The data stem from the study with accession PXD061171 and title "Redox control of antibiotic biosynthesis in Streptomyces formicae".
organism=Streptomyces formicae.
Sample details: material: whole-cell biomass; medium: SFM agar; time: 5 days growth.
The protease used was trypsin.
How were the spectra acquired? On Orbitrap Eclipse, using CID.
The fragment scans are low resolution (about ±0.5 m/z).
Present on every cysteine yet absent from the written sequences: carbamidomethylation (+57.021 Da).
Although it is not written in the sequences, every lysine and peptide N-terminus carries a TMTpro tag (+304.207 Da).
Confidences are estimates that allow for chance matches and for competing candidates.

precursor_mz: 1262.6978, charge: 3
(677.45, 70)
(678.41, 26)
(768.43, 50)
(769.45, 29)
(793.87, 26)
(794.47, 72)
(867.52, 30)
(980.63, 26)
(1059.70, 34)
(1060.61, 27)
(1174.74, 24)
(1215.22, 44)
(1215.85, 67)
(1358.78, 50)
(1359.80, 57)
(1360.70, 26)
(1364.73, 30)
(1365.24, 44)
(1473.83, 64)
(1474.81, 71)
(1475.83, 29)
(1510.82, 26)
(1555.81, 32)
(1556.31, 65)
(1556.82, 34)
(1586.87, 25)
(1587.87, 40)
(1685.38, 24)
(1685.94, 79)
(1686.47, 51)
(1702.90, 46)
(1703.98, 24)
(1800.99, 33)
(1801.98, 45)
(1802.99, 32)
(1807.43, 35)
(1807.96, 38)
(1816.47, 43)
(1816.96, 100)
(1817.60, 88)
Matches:
1) ITSAPVADALDLTGVASVVDIGGGQGHLVHTLLER [probable, 90%]
Formula: C160[13C]7H278N44[15N]2O53; Monoisotopic mass: 3785.0648 Da; Precursor mass error: +1.8 ppm; From protein: O-methyltransferase (KY5_6672c, A0A291QIR9); Protein positions: 163-197; Species: Streptomyces formicae; Measured neutral mass: 3785.072 Da
Peak labels:
y6	768.43
y7 +V	867.52
y8 +L	980.63
y10 +GH	1174.74
y12 +GQ	1359.80
y14 +GG	1473.83
y15 +I	1586.87
y15²⁺	793.87
y17 +VD	1800.99
y27²⁺	1364.73
y31²⁺	1555.81
b4	677.45
b8	1059.70
b11 +ALD	1358.78
b32²⁺ or y34²⁺	1685.38
b4 iso1	678.41
y6 iso1	769.45
b8 iso1	1060.61
y12 iso1	1360.70
y14 iso1	1474.81
y17 iso1	1801.98